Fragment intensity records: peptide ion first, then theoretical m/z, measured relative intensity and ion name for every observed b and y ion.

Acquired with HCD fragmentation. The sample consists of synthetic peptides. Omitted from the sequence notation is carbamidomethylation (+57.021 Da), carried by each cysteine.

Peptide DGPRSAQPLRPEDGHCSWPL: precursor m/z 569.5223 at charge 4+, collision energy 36
132.10	9	y1
173.06	2	b2
229.15	100	y2
292.64	4	b6(2+)
356.67	5	b7(2+)
405.20	1	b8(2+)
415.23	2	y3
426.21	1	b4
513.24	1	b5
538.60	15	b15(3+)
539.79	3	b10(2+)
584.28	10	b6
591.94	20	b16(3+)
620.95	26	b17(3+)
652.84	7	b12(2+)
677.30	3	y11(2+)
682.98	5	b18(3+)
710.35	12	b13(2+)
712.34	4	b7
738.86	16	b14(2+)
782.37	3	y13(2+)
807.39	18	b15(2+)
887.41	1	b16(2+)
930.92	3	b17(2+)

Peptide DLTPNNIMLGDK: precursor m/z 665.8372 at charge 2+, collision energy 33
147.11	11	y1
229.12	88	b2
262.14	5	y2
319.16	26	y3
330.17	23	b3
432.25	23	y4
452.73	1	y8(2+)
501.26	88	y9(2+)
551.78	26	y10(2+)
563.29	36	y5
676.37	12	y6
768.39	1	b7
790.41	21	y7
904.46	26	y8
1001.51	100	y9
1102.56	11	y10

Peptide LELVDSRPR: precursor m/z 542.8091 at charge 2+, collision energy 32
175.12	17	y1
243.13	81	b2
258.16	100	y4(2+)
272.17	26	y2
315.67	8	y5(2+)
356.22	30	b3
365.20	11	y6(2+)
407.23	1	b7(2+)
421.75	98	y7(2+)
428.27	2	y3
455.29	4	b4
486.27	29	y8(2+)
515.30	47	y4
570.31	12	b5
630.33	24	y5
729.40	17	y6
813.45	11	b7
842.48	17	y7
910.50	4	b8

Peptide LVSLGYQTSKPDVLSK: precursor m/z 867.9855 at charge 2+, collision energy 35
147.11	44	y1
213.16	69	b2
234.14	78	y2
300.19	56	b3
347.23	36	y3
446.30	23	y4
658.38	100	y6
661.85	19	y12(2+)
718.39	24	y13(2+)
761.91	23	y14(2+)
873.50	24	y8
974.55	52	y9
1322.70	53	y12
1522.81	30	y14

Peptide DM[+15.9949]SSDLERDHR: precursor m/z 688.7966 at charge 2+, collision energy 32
175.12	15	y1
312.18	100	y2
413.22	12	y6(2+)
514.25	4	y8(2+)
557.77	2	y9(2+)
583.31	2	y4
631.28	9	y10(2+)
950.39	3	b8
1065.42	30	b9
1202.47	2	b10

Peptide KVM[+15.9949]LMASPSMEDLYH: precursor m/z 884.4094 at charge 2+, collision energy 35
156.08	100	y1
228.17	3	b2
319.14	17	y2
432.22	9	y3
547.25	4	y4
676.29	3	y5
690.37	3	b6
777.40	4	b7
961.48	2	b9
991.42	10	y8
1078.45	4	y9
1149.49	4	y10
1336.59	3	b12

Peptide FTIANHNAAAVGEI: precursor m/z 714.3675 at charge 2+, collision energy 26
132.10	23	y1
249.12	8	b2
261.14	14	y2
318.17	43	y3
362.21	2	b3
417.23	25	y4
433.24	2	b4
435.22	4	b8(2+)
470.74	21	b9(2+)
488.27	10	y5
498.25	3	y10(2+)
506.25	45	b10(2+)
533.77	1	y11(2+)
547.29	6	b5
555.79	18	b11(2+)
559.31	3	y6
584.30	22	b12(2+)
648.82	12	b13(2+)
684.35	5	b6
798.39	5	b7
869.43	15	b8
881.45	1	y9
940.46	36	b9
995.49	5	y10
1011.50	100	b10
1066.53	5	y11
1110.57	81	b11
1167.59	26	b12
1179.61	3	y12
1296.63	12	b13

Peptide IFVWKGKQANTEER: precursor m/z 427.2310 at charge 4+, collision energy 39
175.12	82	y1
261.16	20	b2
267.63	2	y4(2+)
304.16	100	y2
360.23	1	b3
433.20	39	y3
449.57	2	y11(3+)
488.25	7	y8(2+)
511.27	2	b13(3+)
516.76	14	y9(2+)
534.25	41	y4
580.80	42	y10(2+)
648.29	29	y5
673.84	9	y11(2+)
719.33	51	y6
723.38	2	y12(2+)
847.39	39	y7
859.52	1	b7
975.49	7	y8
1032.51	55	y9
1160.60	5	y10

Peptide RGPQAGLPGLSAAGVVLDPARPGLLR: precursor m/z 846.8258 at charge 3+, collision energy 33
175.12	8	y1
214.13	1	b2
288.20	1	y2
356.23	1	y6(2+)
417.73	1	b9(2+)
439.24	1	b4
440.28	100	y8(2+)
474.27	1	b10(2+)
497.79	1	y9(2+)
510.28	1	b5
517.79	2	b11(2+)
553.31	1	b12(2+)
554.34	1	y10(2+)
555.36	4	y5
567.30	1	b6
588.83	2	b13(2+)
603.87	1	y11(2+)
617.34	4	b14(2+)
666.87	1	b15(2+)
680.38	5	b7
681.91	1	y13(2+)
716.41	1	b16(2+)
717.43	1	y14(2+)
752.95	1	y15(2+)
796.47	1	y16(2+)
834.46	1	b9
879.55	2	y8
881.52	1	y18(2+)
930.05	2	y19(2+)
947.54	1	b10
992.56	1	b21(2+)
994.58	1	y9
1015.10	1	y21(2+)
1034.57	1	b11
1050.62	1	y22(2+)
1105.61	1	b12
1107.66	1	y10
1126.14	1	b24(2+)
1163.17	1	y24(2+)
1176.65	1	b13
1182.68	3	b25(2+)
1191.68	2	y25(2+)
1206.73	1	y11
1233.67	1	b14
1332.74	1	b15
1362.82	1	y13
1431.81	1	b16
1659.92	11	b18

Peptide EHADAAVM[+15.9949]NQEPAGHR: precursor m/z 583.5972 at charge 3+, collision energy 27
175.12	10	y1
267.11	23	b2
269.15	28	y5(2+)
338.15	11	b3
421.18	11	b8(2+)
454.72	9	y8(2+)
478.20	9	b9(2+)
524.21	7	b5
528.24	22	y9(2+)
537.29	100	y5
542.23	14	b10(2+)
595.25	16	b6
606.75	13	b11(2+)
666.33	29	y6
694.32	32	b7
706.32	11	y13(2+)
741.84	26	y14(2+)
841.35	13	b8
908.43	9	y8

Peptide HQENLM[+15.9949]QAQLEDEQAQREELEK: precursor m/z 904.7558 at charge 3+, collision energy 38
147.11	48	y1
266.12	95	b2
276.16	30	y2
311.65	11	b5(2+)
385.17	46	b6(2+)
389.24	23	y3
395.17	23	b3
449.20	14	b7(2+)
484.72	26	b8(2+)
509.21	57	b4
518.28	15	y4
622.29	100	b5
630.31	9	y10(2+)
647.32	12	y5
769.33	45	b6
803.43	22	y6
897.39	31	b7
931.48	16	y7
968.43	38	b8
1002.52	43	y8
1033.47	15	b17(2+)
1096.48	20	b9
1130.58	28	y9
1259.62	49	y10
1374.65	37	y11
1503.69	32	y12
1616.78	33	y13
1744.83	9	y14

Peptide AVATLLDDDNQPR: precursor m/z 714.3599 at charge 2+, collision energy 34
171.11	53	b2
175.12	4	y1
242.15	21	b3
272.17	28	y2
343.20	20	b4
400.23	6	y3
430.18	1	y7(2+)
456.28	5	b5
486.72	1	y8(2+)
514.27	35	y4
543.26	1	y9(2+)
569.37	1	b6
629.30	23	y5
629.31	23	y11(2+)
744.33	38	y6
859.35	85	y7
972.44	100	y8
1085.52	36	y9
1186.57	22	y10
1257.61	22	y11

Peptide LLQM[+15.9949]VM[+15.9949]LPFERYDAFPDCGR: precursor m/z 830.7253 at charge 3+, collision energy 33
175.12	26	y1
227.18	15	b2
355.23	12	b3
392.17	44	y3
604.25	20	y5
628.78	9	y10(2+)
693.30	9	y11(2+)
815.36	100	y13(2+)
822.36	30	y7
871.90	27	y14(2+)
945.42	37	y15(2+)
994.95	22	y16(2+)
1068.47	30	y17(2+)

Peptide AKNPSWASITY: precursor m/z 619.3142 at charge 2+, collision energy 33
182.08	69	y1
200.14	17	b2
283.13	100	y2
314.18	14	b3
342.68	2	b6(2+)
378.20	1	b7(2+)
396.21	1	y3
421.71	2	b8(2+)
483.24	1	y4
498.27	4	b5
528.78	2	b10(2+)
684.35	8	b6
755.38	9	b7
842.42	20	b8
924.45	2	y8
955.50	16	b9
1056.55	7	b10